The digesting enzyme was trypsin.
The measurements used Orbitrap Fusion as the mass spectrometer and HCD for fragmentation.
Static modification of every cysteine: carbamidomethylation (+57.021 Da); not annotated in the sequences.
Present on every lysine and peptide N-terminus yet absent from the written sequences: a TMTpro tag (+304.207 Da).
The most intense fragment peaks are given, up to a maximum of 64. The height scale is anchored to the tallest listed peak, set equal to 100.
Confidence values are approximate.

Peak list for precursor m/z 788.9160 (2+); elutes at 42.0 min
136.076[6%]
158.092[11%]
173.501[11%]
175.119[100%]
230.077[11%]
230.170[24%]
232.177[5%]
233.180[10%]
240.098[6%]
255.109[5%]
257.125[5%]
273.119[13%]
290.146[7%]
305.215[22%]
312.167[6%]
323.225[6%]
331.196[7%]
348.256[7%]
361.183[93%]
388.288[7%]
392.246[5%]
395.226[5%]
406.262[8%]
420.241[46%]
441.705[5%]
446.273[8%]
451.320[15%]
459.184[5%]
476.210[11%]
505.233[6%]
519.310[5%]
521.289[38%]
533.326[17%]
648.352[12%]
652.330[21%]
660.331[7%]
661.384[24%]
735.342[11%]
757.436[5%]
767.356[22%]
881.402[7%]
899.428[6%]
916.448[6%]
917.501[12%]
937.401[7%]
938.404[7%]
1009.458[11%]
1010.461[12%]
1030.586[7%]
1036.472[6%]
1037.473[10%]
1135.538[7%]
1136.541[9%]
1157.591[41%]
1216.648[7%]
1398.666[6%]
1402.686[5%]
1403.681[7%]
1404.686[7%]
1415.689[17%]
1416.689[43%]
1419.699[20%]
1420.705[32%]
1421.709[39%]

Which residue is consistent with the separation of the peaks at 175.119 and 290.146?
The peaks are 115.027 apart, matching aspartate (D) with residue mass 115.027.

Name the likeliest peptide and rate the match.
1. DLQQQLADADR (near certain)

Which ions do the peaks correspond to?
175.119 = y1 | 290.146 = y2 | 361.183 = y3 | 476.210 = y4 | 660.331 = y6 | 916.448 = y8 | 1157.591 = y10 | 420.241 = b1 | 533.326 = b2 | 661.384 = b3 | 917.501 = b5 | 1030.586 = b6 | 1216.648 = b8 | 158.092 = y1-NH3 | 273.119 = y2-NH3 | 459.184 = y4-NH3 | 899.428 = y8-NH3 | 392.246 = a1 | 257.125 = QQ internal | 305.215 = intact tag

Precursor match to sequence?
The calculated m/z is 788.9161, so the error is -0.2 ppm.

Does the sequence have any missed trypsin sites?
Missed cleavages: none.

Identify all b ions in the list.
b1, b2, b3, b5, b6 and b8.